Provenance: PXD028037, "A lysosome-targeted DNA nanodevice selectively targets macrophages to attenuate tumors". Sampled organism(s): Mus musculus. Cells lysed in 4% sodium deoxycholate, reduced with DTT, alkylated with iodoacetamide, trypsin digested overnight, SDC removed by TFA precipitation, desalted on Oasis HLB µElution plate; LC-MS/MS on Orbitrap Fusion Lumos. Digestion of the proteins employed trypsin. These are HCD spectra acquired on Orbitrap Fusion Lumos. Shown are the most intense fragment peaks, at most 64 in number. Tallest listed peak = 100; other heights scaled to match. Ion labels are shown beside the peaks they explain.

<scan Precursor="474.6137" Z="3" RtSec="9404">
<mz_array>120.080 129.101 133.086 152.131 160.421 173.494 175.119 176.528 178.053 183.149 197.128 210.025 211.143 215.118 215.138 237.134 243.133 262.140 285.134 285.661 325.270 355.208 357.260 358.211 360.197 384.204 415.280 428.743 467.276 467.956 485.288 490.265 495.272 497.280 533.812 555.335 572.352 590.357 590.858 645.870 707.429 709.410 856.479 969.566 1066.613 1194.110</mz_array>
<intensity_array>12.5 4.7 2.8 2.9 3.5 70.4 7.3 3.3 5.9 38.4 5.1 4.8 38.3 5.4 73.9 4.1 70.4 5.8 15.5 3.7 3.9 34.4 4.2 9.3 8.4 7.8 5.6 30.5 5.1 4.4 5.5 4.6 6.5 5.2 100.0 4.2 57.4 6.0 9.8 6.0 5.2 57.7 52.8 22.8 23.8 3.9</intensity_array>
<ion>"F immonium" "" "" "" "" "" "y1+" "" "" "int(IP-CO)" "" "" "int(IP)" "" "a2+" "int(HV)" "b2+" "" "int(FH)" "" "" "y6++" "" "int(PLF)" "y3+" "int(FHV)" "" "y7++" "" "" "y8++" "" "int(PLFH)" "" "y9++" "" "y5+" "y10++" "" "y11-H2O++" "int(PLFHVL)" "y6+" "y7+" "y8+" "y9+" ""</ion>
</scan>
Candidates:
1) IEIPLFHVLNAR (confidence 99%)
Molecular formula: C67H108N18O16
Error: +0.1 ppm
Explained intensity: 80%
Cleavages seen: 8 of 11